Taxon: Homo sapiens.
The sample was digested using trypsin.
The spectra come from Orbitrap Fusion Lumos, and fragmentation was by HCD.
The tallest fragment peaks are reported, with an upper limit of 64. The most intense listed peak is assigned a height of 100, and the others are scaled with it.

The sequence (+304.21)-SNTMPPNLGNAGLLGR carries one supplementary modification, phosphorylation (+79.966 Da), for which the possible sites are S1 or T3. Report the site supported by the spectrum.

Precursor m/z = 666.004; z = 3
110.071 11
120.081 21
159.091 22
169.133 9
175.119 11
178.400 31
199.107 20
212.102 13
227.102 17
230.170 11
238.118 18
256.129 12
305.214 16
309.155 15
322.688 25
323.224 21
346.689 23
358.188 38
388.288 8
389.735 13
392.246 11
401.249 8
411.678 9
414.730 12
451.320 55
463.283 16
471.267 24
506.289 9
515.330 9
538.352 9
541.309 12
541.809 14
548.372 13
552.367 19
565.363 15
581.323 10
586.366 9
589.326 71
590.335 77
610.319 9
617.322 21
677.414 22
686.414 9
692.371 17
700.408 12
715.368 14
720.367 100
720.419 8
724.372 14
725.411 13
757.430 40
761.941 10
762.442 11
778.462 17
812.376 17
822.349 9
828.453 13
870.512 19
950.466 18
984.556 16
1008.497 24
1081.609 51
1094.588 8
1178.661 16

The modification lies on T3, hence (+304.21)-SNT(+79.97)MPPNLGNAGLLGR. The observation of b1 at 392.246 and b2 at 506.289 is consistent with T3 and inconsistent with S1.

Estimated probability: 99%
What each peak is: 175.12 (y1), 305.21 (whole tag), 309.16 (PPN internal), 392.25 (b1), 506.29 (b2), 515.33 (y5), 541.31 (y11++), 541.81 (y11++ isotope), 581.32 (y12-NH3++), 586.37 (y6), 589.33 (b3-H3PO4), 700.41 (y7), 720.37 (b4-H3PO4), 757.43 (y8), 870.51 (y9), 984.56 (y10), 1081.61 (y11), 1178.66 (y12)